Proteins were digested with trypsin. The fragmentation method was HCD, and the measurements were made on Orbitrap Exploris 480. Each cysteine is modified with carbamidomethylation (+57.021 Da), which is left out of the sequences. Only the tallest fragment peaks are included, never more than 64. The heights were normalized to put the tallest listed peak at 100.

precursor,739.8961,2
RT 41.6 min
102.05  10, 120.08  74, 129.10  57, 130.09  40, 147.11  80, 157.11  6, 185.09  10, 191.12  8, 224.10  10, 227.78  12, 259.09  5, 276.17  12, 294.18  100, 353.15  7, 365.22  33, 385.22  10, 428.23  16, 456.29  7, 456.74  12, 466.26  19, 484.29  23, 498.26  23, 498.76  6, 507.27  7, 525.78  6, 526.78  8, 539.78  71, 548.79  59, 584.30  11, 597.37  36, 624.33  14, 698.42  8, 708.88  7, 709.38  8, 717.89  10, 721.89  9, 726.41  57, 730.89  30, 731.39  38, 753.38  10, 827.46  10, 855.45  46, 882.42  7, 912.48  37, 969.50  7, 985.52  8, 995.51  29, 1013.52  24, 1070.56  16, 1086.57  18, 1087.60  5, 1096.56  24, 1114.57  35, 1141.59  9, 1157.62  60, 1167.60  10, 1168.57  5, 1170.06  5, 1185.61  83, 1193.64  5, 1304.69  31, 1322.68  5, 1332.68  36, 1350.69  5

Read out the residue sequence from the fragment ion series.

Since the precursor at m/z 739.8961 has charge 2+, its neutral mass is 1477.778 Da.

Here is the y series, read from the C-terminus and starting from water plus a proton (19.018):
y1 147.11: +128.09 = K
y2 294.18: +147.07 = F
y3 365.22: +71.04 = A
y4 466.26: +101.04 = T
y6 624.33: +158.07 = perhaps A + S, or G + T (order unknown)
y7 753.38: +129.05 = E
y8 882.42: +129.04 = E
y9 995.51: +113.09 = L/I
y11 1193.64: +198.13 = a mass that would fit V + V
y12 1322.68: +129.04 = E
Subtract the last y ion from the whole peptide (MH+): 156.10 = R

b ions, from the N-terminus, starting at a proton (1.007):
b ion 385.22: +384.21 = a gap (residues unknown)
b ion 484.29: +99.07 = V
b ion 597.37: +113.08 = L/I
b ion 726.41: +129.04 = E
b ion 855.45: +129.04 = E
b ion 912.48: +57.03 = G
b ion 1013.52: +101.04 = T
b ion 1114.57: +101.05 = T
b ion 1185.61: +71.04 = A
b ion 1332.68: +147.07 = F
Gap from the last b ion to MH+ - H2O: 128.09 = K

Across the two ladders, b 385.22 to the complement of y 1193.64: 99.07 = V

Calculated mass 1477.778 Da; matched peptide REVVLEEGTTAFK. Telling L from I takes more than these masses.

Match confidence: 99%
Peaks accounted for:
102.05	imm(E)
120.08	imm(F)
129.10	y1-H2O
130.09	y1-NH3
147.11	y1
259.09	int(EE)
276.17	y2-H2O
294.18	y2
365.22	y3
385.22	b3
428.23	b7²⁺
456.29	a4
456.74	b8²⁺
466.26	y4
484.29	b4
498.26	y9²⁺
498.76	b9-NH3²⁺
507.27	b9²⁺
548.79	b10-H2O²⁺
584.30	b11-H2O²⁺
597.37	b5
624.33	y6
698.42	a6
709.38	b6-NH3
726.41	b6
730.89	parent-H2O²⁺
731.39	parent-NH3²⁺
753.38	y7
827.46	a7
855.45	b7
882.42	y8
912.48	b8
995.51	y9
1013.52	b9
1096.56	b10-H2O
1114.57	b10
1157.62	a11
1167.60	b11-H2O
1168.57	b11-NH3
1185.61	b11
1193.64	y11
1304.69	a12
1322.68	y12
1332.68	b12